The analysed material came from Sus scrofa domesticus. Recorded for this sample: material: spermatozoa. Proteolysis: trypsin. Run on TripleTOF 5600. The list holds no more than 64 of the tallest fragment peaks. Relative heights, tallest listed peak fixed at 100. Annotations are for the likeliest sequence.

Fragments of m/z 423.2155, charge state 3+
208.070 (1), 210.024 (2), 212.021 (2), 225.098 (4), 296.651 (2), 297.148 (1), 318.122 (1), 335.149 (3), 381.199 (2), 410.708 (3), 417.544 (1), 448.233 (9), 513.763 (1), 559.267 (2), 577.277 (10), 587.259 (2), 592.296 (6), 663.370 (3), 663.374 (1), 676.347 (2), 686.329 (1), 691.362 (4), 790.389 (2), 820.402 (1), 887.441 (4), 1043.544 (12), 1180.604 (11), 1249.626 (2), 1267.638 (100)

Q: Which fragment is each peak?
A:
ion	m/z
y2	335.149
y3	448.233
y4	577.277
y5	676.347
y6	790.389
y7	887.441
y8	1043.544
y9	1180.604
b2	225.098
b3	381.199
b5	592.296
b5^2+	296.651
b6	691.362
b7	820.402
b7^2+	410.708
y2-NH3	318.122
y4-H2O	559.267
y8-NH3^2+	513.763
a6	663.370
precursor-NH3^3+	417.544
precursor	1267.638

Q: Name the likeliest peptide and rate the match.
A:
1. SHRPNVELC[Carbamidomethyl]R (prob. 0.99)

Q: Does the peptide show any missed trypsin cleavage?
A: No missed sites.

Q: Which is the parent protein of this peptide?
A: Tektin (LOC110259951, A0A4X1SYW5), residues 361 to 370; it is shared, with other genes numbering 1.